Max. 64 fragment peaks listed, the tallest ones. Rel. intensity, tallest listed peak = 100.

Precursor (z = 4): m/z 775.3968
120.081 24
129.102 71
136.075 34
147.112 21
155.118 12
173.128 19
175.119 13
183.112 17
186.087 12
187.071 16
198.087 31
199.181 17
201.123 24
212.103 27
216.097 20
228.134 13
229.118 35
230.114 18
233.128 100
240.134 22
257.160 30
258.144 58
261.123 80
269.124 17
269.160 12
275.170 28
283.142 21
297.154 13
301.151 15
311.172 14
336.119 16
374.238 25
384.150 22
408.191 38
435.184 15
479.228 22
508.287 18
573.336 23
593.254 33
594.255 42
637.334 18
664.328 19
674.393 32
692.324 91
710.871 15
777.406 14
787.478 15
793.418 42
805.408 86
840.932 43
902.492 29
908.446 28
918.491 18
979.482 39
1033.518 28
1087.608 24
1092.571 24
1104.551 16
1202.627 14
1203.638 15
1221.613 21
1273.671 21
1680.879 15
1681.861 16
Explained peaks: 147.112 (y1), 275.170 (y2), 374.238 (y3), 573.336 (y5), 902.492 (y8), 1087.608 (y10), 1202.627 (y11), 1273.671 (y12), 637.334 (y12^2), 710.871 (y13^2), 840.932 (y15^2), 258.144 (b2), 593.254 (b5), 692.324 (b6), 805.408 (b7), 918.491 (b8), 1033.518 (b9), 1104.551 (b10), 129.102 (y1-18), 257.160 (y2-18), 240.134 (b2-18), 297.154 (b3-18), 664.328 (a6), 173.128 (internal TV-28), 183.112 (internal TV-18), 186.087 (internal AN), 187.071 (internal EG), 198.087 (internal NT-18), 201.123 (internal TV), 216.097 (internal NT), 228.134 (internal QV), 229.118 (internal LD), 233.128 (internal PY-28), 261.123 (internal PY), 301.151 (internal DGK), 336.119 (internal GYD), 408.191 (internal PYF), 435.184 (internal GYDV), 479.228 (internal PYFA), 594.255 (internal PYFAD), 120.081 (immonium F), 136.075 (immonium Y), 1203.638 (y11 isotope)
Best hit: KEGYDVILDANTVPYFADGKDITAQVQK, 99%
Modifications: none
Calculated mass: 3097.5608 Da
Error: -0.9 ppm
Share of listed intensity explained: 75%
Bonds covered: 17 of 27
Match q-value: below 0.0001
Organism: Proteus mirabilis
Observed mass: 3097.558 Da
Probably mixed in: GATVELADGVEGYLR/2 at m/z 775.40, with 175.119 (y1), 230.114 (b3), 508.287 (y4), 793.418 (y7), 908.446 (y8), 979.482 (y9), 1092.571 (y10), 1221.613 (y11)

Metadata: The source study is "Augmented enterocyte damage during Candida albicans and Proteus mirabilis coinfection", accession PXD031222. Organisms in this study: Candida albicans and Proteus mirabilis HI4320. Sample details: strain: HI4320; medium: KBM cell culture medium; treatment: none (unconditioned medium); time: 5 h. The proteins were cleaved with trypsin. The instrument in this experiment was Q Exactive HF.